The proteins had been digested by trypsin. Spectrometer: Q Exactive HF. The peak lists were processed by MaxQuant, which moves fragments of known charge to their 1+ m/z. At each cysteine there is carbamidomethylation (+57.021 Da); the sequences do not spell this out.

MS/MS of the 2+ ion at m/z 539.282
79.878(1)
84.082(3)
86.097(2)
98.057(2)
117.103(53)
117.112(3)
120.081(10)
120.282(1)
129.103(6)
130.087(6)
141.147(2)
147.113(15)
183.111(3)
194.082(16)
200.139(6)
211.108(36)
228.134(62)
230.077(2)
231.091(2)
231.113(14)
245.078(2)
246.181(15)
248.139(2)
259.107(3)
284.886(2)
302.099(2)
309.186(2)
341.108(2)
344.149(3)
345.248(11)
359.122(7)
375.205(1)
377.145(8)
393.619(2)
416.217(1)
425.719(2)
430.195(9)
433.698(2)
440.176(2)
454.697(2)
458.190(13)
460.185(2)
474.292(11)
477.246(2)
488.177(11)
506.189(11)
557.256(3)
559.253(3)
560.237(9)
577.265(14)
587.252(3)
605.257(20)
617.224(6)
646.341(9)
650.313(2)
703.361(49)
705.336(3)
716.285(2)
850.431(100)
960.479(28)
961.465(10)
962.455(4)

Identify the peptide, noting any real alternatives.
1. VQFGGDEVVK | almost certain

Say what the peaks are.
147.11,y1
246.18,y2
345.25,y3
474.29,y4
646.34,y6
703.36,y7
850.43,y8
425.72,y8²⁺
228.13,b2
375.21,b3
129.10,y1-H2O
130.09,y1-NH3
960.48,y9-H2O
961.47,y9-NH3
211.11,b2-NH3
587.25,b6-NH3
716.29,b7-NH3
200.14,a2
230.08,int. GGD
245.08,int. DE
302.10,int. GDE
359.12,int. GGDE
377.15,int. FGGD
84.08,immonium K-NH3
120.08,immonium F

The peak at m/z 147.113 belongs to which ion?
The ion y1 accounts for m/z 147.113: the last residue (K), charge 1+.

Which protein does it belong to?
Malate dehydrogenase (VDGE_06317, A0A444RRG8), residues 267 to 276 (not unique: other genes encoding it, 2).

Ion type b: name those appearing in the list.
b2 and b3.